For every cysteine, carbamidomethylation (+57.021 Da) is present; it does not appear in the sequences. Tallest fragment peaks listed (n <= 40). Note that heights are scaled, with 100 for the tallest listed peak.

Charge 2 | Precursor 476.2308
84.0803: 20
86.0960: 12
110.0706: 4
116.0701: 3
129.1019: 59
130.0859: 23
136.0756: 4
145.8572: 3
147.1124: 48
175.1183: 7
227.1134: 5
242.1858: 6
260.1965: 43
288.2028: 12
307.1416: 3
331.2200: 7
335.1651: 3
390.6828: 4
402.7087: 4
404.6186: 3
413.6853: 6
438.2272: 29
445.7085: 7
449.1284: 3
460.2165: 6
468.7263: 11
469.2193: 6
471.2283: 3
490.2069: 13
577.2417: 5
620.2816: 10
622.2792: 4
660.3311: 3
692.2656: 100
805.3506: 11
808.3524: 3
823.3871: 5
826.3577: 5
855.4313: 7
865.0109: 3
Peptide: SRMDSDLK (98%)
Explained intensity: 67%; Backbone bonds with an ion: 4 of 7; Organism: Prevotella intermedia; Order not fixed by the main ion series: S1-D4
Labelled peaks: 147.11 = y1, 260.20 = y2, 490.21 = b4, 577.24 = b5, 692.27 = b6, 805.35 = b7, 129.10 = y1-H2O, 130.09 = y1-NH3, 242.19 = y2-H2O, 227.11 = b2-NH3, 84.08 = Imm-K-NH3, 86.10 = Imm-L/I

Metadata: The specimen is from Prevotella intermedia ATCC 25611 = DSM 20706. Sample conditions: strain: ATCC 25611. Digestion: trypsin. For these measurements the instrument was Orbitrap Fusion Lumos.